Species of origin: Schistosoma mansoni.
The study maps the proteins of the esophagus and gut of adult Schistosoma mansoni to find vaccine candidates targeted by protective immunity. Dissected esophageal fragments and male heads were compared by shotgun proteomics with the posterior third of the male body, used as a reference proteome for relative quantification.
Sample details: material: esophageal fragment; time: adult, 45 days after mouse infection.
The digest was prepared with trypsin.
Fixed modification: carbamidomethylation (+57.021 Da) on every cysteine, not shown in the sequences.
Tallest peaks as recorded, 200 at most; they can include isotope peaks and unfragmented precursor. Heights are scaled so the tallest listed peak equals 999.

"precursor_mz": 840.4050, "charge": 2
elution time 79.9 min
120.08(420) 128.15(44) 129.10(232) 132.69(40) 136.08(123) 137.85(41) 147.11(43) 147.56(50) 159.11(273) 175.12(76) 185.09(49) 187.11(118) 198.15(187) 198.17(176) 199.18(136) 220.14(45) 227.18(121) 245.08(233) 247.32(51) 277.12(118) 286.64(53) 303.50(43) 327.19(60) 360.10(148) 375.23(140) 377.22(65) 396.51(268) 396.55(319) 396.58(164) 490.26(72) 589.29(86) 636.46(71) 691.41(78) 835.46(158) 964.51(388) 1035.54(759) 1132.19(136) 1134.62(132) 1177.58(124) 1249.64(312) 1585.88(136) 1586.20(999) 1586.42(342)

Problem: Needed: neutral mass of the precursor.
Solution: 1678.795 Da, the result of (m/z minus 1.00728) times 2.

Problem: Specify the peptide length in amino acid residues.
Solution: 15 residues long.

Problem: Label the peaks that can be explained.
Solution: 120.08 is imm. F, 159.11 is a2, 175.12 is y1, 187.11 is b2, 360.10 is int DED, 375.23 is y3, 490.26 is y4, 835.46 is y7, 964.51 is y8, 1035.54 is y9, 1134.62 is y10, 1249.64 is y11

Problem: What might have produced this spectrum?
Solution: SVDEDVAEFVVDSLR [probable, 90%]

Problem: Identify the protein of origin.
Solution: Putative brefeldin A-inhibited guanine nucleotide-exchange protein (A0A3Q0KMF2), residues 1343 to 1357.